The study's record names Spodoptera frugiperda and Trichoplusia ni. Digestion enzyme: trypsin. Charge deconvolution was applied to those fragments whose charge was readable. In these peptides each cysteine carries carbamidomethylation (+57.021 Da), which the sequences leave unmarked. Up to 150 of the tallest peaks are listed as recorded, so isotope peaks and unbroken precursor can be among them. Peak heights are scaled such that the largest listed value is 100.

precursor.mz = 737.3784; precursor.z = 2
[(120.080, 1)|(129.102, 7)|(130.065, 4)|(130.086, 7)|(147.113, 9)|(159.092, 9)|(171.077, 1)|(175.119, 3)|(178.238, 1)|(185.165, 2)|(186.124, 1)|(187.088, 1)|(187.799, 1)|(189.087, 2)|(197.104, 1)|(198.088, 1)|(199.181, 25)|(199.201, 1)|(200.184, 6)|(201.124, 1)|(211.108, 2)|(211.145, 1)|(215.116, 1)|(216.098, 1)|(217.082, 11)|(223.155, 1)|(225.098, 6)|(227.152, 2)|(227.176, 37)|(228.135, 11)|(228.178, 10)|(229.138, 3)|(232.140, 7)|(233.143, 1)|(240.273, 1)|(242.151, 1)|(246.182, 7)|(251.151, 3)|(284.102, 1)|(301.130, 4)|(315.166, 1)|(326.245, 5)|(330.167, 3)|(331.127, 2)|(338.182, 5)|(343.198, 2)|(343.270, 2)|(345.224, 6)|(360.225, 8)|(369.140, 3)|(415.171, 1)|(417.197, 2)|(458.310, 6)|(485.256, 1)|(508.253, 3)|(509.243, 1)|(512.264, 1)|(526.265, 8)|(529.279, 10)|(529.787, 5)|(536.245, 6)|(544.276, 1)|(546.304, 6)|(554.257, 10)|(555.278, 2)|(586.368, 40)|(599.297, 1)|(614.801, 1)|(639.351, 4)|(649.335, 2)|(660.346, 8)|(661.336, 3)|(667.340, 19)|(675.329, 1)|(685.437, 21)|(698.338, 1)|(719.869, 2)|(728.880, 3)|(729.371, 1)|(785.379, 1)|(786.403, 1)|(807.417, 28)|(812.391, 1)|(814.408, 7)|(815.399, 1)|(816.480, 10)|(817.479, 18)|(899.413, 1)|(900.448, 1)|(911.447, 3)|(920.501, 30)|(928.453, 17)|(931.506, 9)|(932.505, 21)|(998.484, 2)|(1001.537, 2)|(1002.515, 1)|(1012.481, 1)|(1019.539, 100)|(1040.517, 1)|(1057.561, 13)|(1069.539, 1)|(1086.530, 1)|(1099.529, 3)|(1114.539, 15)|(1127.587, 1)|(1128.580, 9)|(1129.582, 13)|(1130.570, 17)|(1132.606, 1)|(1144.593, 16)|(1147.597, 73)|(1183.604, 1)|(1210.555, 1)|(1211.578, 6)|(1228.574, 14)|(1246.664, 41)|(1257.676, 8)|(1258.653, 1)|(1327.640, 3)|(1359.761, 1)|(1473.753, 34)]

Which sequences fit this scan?
* TDLSHLFNWNVK 99%

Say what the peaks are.
120.080 imm(F), 129.102 y1-H2O, 130.086 y1-NH3, 147.113 y1, 159.092 imm(W), 189.087 a2, 217.082 b2, 246.182 y2, 330.167 b3, 338.182 LSH internal, 343.198 y3-NH3, 360.225 y3, 415.171 NWN internal, 417.197 b4, 512.264 HLFN internal, 526.265 a5, 529.279 y8++, 536.245 b5-H2O, 546.304 y4, 554.257 b5, 639.351 a6, 649.335 b6-H2O, 660.346 y5, 667.340 b6, 807.417 y6, 814.408 b7, 920.501 y7, 928.453 b8, 1057.561 y8, 1114.539 b9, 1144.593 y9, 1210.555 b10-H2O, 1228.574 b10, 1257.676 y10, 1327.640 b11, 1473.753 p

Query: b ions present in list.
b2, b3, b4, b5, b6, b7, b8, b9, b10 and b11.

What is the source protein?
Signal peptidase complex subunit 3 (LOC118263785, A0A9R0E8R9, Spodoptera frugiperda), residues 233 to 244 (not unique: other genes encoding it, 2).

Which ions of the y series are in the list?
y1, y2, y3, y4, y5, y6, y7, y8, y9 and y10.